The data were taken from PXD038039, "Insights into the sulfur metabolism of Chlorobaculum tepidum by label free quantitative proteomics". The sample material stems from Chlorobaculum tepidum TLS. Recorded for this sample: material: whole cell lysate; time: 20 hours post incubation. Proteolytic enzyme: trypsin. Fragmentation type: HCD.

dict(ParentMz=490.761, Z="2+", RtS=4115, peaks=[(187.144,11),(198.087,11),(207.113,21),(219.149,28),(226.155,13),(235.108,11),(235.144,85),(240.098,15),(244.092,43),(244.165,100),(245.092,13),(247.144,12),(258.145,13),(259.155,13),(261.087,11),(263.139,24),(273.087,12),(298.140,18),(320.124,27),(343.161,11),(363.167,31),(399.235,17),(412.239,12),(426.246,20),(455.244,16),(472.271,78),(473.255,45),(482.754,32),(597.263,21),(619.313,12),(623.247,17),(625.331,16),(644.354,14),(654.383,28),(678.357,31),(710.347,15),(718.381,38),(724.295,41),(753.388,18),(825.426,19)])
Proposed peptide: YVVIM[Oxidation]DPK, probability 55%
Observed mass: 979.507 Da
Fragment assignments: 244.17 is y2, 235.14 is a2, 718.38 is y6, 654.38 is y6-CH4SO, 263.14 is b2, 226.16 is y2-H2O, 619.31 is y5